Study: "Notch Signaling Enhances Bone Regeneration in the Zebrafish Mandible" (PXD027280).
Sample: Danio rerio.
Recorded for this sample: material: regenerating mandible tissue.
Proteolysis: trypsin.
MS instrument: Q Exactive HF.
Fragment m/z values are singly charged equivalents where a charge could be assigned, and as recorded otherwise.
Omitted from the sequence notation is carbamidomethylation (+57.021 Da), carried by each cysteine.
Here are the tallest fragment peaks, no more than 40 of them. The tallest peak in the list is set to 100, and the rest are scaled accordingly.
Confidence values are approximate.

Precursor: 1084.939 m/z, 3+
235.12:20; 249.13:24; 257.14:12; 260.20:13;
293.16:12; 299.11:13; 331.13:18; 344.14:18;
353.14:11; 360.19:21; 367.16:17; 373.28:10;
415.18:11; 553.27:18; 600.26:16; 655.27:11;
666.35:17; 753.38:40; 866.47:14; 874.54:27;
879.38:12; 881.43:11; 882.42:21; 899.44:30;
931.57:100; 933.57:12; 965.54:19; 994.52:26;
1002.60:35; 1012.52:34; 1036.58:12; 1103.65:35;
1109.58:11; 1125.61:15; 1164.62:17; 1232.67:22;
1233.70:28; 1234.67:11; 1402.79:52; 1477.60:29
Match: SENVQDLLLLDVTPLSLGIETAGGVMTILIK
Estimated probability: 90%
Calculated monoisotopic mass: 3251.7938 Da
Share of listed intensity explained: 50%
Bonds covered: 11 of 30
Protein match: Heat shock cognate 71 kDa protein (hspa8b, F1R9V3)
Location: 385-415
Species: Danio rerio
Neutral mass: 3251.795 Da
Fragment ions:
260.20: y2
373.28: y3
874.54: y8
931.57: y9
1002.60: y10
1103.65: y11
1232.67: y12
1402.79: y14
899.44: b8
1012.52: b9
1125.61: b10
655.27: b6-H2O
881.43: b8-H2O
882.42: b8-NH3
994.52: b9-H2O